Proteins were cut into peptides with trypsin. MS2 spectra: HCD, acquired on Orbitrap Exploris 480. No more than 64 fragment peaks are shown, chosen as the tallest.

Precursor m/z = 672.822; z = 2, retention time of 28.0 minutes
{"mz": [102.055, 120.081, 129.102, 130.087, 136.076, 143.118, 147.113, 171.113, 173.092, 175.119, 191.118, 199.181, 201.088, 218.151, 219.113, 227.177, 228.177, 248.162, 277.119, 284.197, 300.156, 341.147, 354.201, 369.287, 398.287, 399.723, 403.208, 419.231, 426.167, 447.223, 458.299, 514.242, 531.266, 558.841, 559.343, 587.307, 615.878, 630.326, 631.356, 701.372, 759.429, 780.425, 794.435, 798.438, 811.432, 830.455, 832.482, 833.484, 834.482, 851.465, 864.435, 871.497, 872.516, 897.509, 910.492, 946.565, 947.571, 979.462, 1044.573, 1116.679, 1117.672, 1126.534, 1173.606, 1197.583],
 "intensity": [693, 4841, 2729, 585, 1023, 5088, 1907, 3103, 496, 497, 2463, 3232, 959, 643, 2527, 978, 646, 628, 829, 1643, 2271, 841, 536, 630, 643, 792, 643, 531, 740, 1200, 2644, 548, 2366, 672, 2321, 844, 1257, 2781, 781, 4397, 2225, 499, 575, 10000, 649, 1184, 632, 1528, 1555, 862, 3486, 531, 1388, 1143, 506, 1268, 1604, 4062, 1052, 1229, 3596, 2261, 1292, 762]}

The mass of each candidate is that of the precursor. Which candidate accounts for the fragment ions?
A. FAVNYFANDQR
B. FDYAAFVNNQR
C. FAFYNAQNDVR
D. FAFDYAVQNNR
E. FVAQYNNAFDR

Option D: FAFDYAVQNNR. Matches (b and y ions) = 5 for A, 5 for B, 5 for C, 10 for D and 3 for E.

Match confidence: 99%
Assigned peaks:
immonium F	120.081
immonium Y	136.076
y1	175.119
a2	191.118
b2	219.113
y3	403.208
internal-FDY	426.167
y4-NH3	514.242
y4	531.266
y5	630.326
y6	701.372
y7	864.435
y8	979.462
y9	1126.534
y10	1197.583